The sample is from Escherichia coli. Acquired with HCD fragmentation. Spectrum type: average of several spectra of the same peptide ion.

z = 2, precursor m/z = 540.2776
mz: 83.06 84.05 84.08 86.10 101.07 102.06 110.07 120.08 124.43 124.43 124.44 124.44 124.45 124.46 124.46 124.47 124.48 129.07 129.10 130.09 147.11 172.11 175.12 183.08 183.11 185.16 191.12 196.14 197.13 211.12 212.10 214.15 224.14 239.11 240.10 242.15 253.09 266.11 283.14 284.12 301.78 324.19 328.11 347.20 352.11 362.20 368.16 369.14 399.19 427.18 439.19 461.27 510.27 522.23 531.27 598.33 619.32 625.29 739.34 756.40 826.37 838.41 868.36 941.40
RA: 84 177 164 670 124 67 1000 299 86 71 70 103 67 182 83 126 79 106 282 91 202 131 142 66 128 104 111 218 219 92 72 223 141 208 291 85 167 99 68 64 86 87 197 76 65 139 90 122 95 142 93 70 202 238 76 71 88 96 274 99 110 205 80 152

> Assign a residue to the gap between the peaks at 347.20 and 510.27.
The gap is 163.07, which matches tyrosine (Y), residue mass 163.06.

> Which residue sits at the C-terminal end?
R = arginine.

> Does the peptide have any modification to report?
No, nothing to report.

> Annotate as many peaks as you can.
y1 +R = 175.12, y3 +AT = 347.20, y4 +Y = 510.27, y5 +D = 625.29, y6 +N = 739.34, y7 +V = 838.41, b2 +QL = 242.15, b2-18 = 224.14, b3-17 = 324.19, a1 = 101.07, a2 = 214.15, precursor-18^2+ = 531.27, immonium Q-17 = 84.05, immonium L/I = 86.10

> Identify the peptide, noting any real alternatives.
QLVNDYATR 99%

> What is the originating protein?
Thiamine kinase (thiK, P75948), residues 212 to 220.

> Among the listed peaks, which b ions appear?
b2.

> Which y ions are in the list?
y1, y3, y4, y5, y6 and y7.

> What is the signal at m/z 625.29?
What appears at m/z 625.29 is y5, namely the last 5 residues (DYATR), charge 1+.